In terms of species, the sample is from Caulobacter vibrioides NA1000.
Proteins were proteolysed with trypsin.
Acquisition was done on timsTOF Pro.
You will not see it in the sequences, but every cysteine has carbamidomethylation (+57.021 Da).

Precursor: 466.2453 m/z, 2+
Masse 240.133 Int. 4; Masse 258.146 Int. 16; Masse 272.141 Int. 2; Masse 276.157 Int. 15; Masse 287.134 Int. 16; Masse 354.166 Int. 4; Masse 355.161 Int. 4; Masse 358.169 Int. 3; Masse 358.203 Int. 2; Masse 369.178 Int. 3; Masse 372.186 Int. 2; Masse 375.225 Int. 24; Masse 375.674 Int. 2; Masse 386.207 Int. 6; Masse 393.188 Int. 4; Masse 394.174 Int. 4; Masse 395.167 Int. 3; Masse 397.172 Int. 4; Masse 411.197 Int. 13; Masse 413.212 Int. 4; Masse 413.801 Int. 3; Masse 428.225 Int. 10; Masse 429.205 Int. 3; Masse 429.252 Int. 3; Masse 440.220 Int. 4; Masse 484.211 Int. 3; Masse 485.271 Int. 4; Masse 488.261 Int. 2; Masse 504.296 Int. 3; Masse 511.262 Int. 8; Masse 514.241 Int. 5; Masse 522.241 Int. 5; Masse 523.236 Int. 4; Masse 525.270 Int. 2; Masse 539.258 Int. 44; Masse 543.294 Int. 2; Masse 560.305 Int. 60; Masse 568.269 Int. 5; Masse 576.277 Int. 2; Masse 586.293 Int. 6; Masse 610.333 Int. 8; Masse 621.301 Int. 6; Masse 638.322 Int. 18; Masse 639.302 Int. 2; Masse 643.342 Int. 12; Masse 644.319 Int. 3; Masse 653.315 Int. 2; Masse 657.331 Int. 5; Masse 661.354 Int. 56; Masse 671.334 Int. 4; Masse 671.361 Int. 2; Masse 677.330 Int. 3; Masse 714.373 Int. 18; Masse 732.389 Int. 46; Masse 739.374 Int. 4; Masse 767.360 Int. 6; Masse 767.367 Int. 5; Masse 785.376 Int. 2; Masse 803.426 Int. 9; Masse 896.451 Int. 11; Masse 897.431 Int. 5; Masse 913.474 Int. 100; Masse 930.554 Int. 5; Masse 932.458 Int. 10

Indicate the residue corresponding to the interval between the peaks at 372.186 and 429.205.
A difference of 57.019 is observed; it matches glycine (G), residue mass 57.021.

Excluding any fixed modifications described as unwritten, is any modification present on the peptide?
The answer is no.

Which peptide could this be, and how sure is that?
QAATGQVEK, near certain

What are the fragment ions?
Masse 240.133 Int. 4 [unknown]; Masse 258.146 Int. 16 [y2-H2O]; Masse 272.141 Int. 2 [y5-NH3++]; Masse 276.157 Int. 15 [y2]; Masse 287.134 Int. 16 [int(TGQ)]; Masse 354.166 Int. 4 [unknown]; Masse 355.161 Int. 4 [b4-NH3]; Masse 358.169 Int. 3 [int(ATGQ)]; Masse 358.203 Int. 2 [y3-NH3]; Masse 369.178 Int. 3 [unknown]; Masse 372.186 Int. 2 [b4]; Masse 375.225 Int. 24 [y3]; Masse 375.674 Int. 2 [unknown]; Masse 386.207 Int. 6 [int(TGQV)]; Masse 393.188 Int. 4 [unknown]; Masse 394.174 Int. 4 [unknown]; Masse 395.167 Int. 3 [unknown]; Masse 397.172 Int. 4 [unknown]; Masse 411.197 Int. 13 [b5-H2O]; Masse 413.212 Int. 4 [unknown]; Masse 413.801 Int. 3 [unknown]; Masse 428.225 Int. 10 [unknown]; Masse 429.205 Int. 3 [b5]; Masse 429.252 Int. 3 [unknown]; Masse 440.220 Int. 4 [unknown]; Masse 484.211 Int. 3 [unknown]; Masse 485.271 Int. 4 [y4-H2O]; Masse 488.261 Int. 2 [unknown]; Masse 504.296 Int. 3 [unknown]; Masse 511.262 Int. 8 [unknown]; Masse 514.241 Int. 5 [unknown]; Masse 522.241 Int. 5 [unknown]; Masse 523.236 Int. 4 [unknown]; Masse 525.270 Int. 2 [unknown]; Masse 539.258 Int. 44 [b6-H2O]; Masse 543.294 Int. 2 [unknown]; Masse 560.305 Int. 60 [y5]; Masse 568.269 Int. 5 [unknown]; Masse 576.277 Int. 2 [unknown]; Masse 586.293 Int. 6 [unknown]; Masse 610.333 Int. 8 [unknown]; Masse 621.301 Int. 6 [unknown]; Masse 638.322 Int. 18 [b7-H2O]; Masse 639.302 Int. 2 [b7-NH3]; Masse 643.342 Int. 12 [y6-H2O]; Masse 644.319 Int. 3 [y6-NH3]; Masse 653.315 Int. 2 [unknown]; Masse 657.331 Int. 5 [unknown]; Masse 661.354 Int. 56 [y6]; Masse 671.334 Int. 4 [unknown]; Masse 671.361 Int. 2 [unknown]; Masse 677.330 Int. 3 [unknown]; Masse 714.373 Int. 18 [y7-H2O]; Masse 732.389 Int. 46 [y7]; Masse 739.374 Int. 4 [unknown]; Masse 767.360 Int. 6 [unknown]; Masse 767.367 Int. 5 [b8-H2O]; Masse 785.376 Int. 2 [b8]; Masse 803.426 Int. 9 [y8]; Masse 896.451 Int. 11 [unknown]; Masse 897.431 Int. 5 [unknown]; Masse 913.474 Int. 100 [unknown]; Masse 930.554 Int. 5 [unknown]; Masse 932.458 Int. 10 [unknown]

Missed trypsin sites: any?
No.